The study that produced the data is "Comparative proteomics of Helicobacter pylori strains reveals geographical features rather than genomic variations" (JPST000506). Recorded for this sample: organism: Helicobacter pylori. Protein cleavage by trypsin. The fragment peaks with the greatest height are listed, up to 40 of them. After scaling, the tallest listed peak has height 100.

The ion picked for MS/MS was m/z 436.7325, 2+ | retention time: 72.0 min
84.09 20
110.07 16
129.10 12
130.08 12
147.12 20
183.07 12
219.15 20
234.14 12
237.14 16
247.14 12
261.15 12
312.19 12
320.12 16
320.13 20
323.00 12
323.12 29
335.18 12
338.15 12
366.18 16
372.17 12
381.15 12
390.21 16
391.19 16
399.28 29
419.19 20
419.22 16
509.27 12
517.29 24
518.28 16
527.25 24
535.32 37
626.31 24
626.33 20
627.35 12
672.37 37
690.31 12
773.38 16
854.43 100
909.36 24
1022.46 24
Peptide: VFVHENK [very high, 99%]
Modifications: none
Error: -5.4 ppm
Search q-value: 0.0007
Matched peaks:
84.09 20 ?
110.07 16 immonium H
129.10 12 y1-H2O+
130.08 12 y1-NH3+
147.12 20 y1+
183.07 12 ?
219.15 20 a2+
234.14 12 ?
237.14 16 ?
247.14 12 b2+
261.15 12 y2+
312.19 12 ?
320.12 16 ?
320.13 20 ?
323.00 12 ?
323.12 29 ?
335.18 12 ?
338.15 12 ?
366.18 16 ?
372.17 12 y3-H2O+
381.15 12 internal HEN
390.21 16 y3+
391.19 16 ?
399.28 29 ?
419.19 20 ?
419.22 16 ?
509.27 12 ?
517.29 24 ?
518.28 16 ?
527.25 24 y4+
535.32 37 ?
626.31 24 ?
626.33 20 y5+
627.35 12 ?
672.37 37 ?
690.31 12 ?
773.38 16 y6+
854.43 100 ?
909.36 24 ?
1022.46 24 ?